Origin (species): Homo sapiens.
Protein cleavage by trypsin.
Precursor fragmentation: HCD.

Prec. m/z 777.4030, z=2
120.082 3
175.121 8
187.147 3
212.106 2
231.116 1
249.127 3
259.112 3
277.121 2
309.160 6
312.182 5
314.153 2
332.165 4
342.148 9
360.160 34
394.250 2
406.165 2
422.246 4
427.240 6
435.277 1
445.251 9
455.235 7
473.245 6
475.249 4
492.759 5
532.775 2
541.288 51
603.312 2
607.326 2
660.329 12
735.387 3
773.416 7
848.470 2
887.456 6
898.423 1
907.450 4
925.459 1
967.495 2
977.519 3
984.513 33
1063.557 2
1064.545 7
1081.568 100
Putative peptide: (-17.03)-QFTLPPNLGQYHR
Posterior probability: 0.99
Other candidates: nothing close
Calculated mass: 1552.7787 Da
Intensity explained: 91%
Bonds covered: 11 of 12
Taxon: Homo sapiens
Peak assignments: 120.082: imm. F, 175.121: y1, 212.106: int(PN), 231.116: a2, 249.127: int(FT), 259.112: b2, 309.160: int(PPN), 312.182: y2, 332.165: a3, 342.148: b3-H2O, 360.160: b3, 422.246: int(LPPN), 445.251: a4, 455.235: b4-H2O, 473.245: b4, 475.249: y3, 492.759: y8 2+, 532.775: y9-NH3 2+, 541.288: y9 2+, 603.312: y4, 607.326: int(PPNLGQ), 660.329: y5, 773.416: y6, 887.456: y7, 967.495: y8-NH3, 984.513: y8, 1064.545: y9-NH3, 1081.568: y9